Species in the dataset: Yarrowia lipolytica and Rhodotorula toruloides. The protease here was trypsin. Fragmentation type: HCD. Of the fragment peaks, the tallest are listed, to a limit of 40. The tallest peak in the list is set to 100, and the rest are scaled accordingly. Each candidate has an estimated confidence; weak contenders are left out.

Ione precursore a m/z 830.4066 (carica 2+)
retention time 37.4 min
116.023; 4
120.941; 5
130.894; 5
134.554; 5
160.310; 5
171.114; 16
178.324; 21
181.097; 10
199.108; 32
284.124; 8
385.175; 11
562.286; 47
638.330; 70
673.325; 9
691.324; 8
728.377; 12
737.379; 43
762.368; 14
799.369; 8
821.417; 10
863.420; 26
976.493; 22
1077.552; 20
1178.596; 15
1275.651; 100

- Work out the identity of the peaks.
  1275.651 y13+
638.330 y13++
562.286 y6+
737.379 y15++
199.108 internal-PT
863.420 y9+
976.493 y10+
1077.552 y11+
171.114 internal-PT-CO
1178.596 y12+
762.368 y8+
728.377 y15-H2O++
385.175 b4+
821.417 prec-H2O++
181.097 internal-PT-H2O
673.325 y7-H2O+
691.324 y7+
284.124 b3+

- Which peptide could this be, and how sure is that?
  {"ADPTPTTLTAEPGSSSK": "99%"}

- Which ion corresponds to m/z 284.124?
  The m/z 284.124 peak is b3+, meaning the first 3 residues (ADP), charge 1+.

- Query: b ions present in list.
  b3 and b4.

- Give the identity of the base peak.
  The peak at m/z 1275.651 is assigned to y13+, which represents the last 13 residues (PTTLTAEPGSSSK), charge 1+.

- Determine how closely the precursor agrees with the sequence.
  Theoretical m/z 830.4072; mass error -0.8 ppm.